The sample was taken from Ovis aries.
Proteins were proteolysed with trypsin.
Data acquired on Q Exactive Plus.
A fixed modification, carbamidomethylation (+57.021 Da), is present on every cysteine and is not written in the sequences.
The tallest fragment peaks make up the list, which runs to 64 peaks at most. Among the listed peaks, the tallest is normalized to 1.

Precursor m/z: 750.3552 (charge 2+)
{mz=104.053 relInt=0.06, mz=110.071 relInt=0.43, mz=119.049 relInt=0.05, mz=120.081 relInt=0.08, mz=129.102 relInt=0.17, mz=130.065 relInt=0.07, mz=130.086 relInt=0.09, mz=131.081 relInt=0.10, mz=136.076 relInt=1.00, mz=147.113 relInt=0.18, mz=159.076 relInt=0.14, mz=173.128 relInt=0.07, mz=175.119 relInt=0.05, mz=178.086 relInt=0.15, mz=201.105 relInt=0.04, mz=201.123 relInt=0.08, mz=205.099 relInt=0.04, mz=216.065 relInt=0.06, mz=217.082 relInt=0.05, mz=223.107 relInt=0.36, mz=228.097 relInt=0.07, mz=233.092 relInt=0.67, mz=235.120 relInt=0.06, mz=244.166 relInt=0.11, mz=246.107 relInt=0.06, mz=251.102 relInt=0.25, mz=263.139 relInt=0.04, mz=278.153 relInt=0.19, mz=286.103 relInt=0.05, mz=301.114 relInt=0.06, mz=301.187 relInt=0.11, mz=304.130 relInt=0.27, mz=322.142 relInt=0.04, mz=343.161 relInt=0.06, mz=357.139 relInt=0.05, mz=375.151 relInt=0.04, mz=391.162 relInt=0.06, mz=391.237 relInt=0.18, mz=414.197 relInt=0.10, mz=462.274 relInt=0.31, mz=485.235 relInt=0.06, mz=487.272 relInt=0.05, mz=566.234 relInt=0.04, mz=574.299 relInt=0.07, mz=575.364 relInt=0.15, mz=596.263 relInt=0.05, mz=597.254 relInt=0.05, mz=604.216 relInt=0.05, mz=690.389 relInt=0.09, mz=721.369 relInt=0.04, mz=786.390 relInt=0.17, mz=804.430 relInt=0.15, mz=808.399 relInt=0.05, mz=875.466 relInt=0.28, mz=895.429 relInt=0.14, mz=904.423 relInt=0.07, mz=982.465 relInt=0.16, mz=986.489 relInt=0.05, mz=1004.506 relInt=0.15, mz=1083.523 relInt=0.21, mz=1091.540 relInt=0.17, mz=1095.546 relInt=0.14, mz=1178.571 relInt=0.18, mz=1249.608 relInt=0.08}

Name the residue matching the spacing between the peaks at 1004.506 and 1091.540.
The step is 87.034; serine (S) has residue mass 87.032 and matches it.

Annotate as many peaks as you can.
147.11 [y1 +K]; 278.15 [y2 +M]; 391.24 [y3 +L]; 462.27 [y4 +A]; 575.36 [y5 +I]; 690.39 [y6 +D]; 804.43 [y7 +N]; 875.47 [y8 +A]; 1004.51 [y9 +E]; 1091.54 [y10 +S]; 1178.57 [y11 +S]; 1249.61 [y12 +A]; 251.10 [b2 +YS]; 322.14 [b3 +A]; 129.10 [y1-18]; 130.09 [y1-17]; 986.49 [y9-18]; 233.09 [b2-18]; 304.13 [b3-18]; 391.16 [b4-18]; 223.11 [a2]; 131.08 [int SA-28]; 159.08 [int SA]; 217.08 [int SE]; 228.10 [int SAS-18]; 246.11 [int SAS]; 301.11 [int AND]; 343.16 [int NDI]; 375.15 [int ASSE]; 414.20 [int ANDI]; 104.05 [imm(M)]; 136.08 [imm(Y)]

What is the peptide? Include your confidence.
YSASSEANDIALMK
Reliability: confident, 99%
Lower-ranked matches: none

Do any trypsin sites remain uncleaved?
None were missed.